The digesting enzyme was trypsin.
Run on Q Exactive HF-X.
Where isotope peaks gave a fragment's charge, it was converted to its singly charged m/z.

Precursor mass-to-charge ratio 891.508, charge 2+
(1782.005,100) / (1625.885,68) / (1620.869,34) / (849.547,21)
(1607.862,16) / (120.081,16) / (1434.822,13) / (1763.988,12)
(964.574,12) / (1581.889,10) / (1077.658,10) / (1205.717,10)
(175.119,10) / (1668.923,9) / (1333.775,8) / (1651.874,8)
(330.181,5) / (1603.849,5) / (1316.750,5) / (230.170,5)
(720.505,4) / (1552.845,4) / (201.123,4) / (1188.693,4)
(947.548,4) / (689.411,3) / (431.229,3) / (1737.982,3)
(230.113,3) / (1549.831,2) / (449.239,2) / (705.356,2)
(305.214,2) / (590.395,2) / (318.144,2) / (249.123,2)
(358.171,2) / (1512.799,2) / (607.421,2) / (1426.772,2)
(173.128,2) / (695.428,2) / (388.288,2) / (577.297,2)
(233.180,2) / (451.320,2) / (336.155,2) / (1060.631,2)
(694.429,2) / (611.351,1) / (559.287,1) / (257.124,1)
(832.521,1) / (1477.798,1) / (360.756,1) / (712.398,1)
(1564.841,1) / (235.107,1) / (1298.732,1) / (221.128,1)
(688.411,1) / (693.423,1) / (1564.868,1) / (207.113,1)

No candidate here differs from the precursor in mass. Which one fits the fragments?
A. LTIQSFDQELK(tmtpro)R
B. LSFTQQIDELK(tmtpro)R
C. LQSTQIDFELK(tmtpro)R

Option B. Matches (b and y ions) = 5 for A, 15 for B and 5 for C.

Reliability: 99%
Labelled peaks:
Imm-F 120.081
a2 173.128
y1 175.119
b2 201.123
tag ion 305.214
internal SFT-H2O 318.144
b3-H2O 330.181
internal SFT 336.155
internal TQQ 358.171
b4-H2O 431.229
b4 449.239
b5-H2O 559.287
b5 577.297
y2-NH3 590.395
y2 607.421
b6 705.356
y3 720.505
y4-NH3 832.521
y4 849.547
y5-NH3 947.548
y5 964.574
y6-NH3 1060.631
y6 1077.658
y7-NH3 1188.693
y7 1205.717
y8-NH3 1316.750
y8 1333.775
y9 1434.822
y10-NH3 1564.868
y10 1581.889
y11 1668.923
precursor 1782.005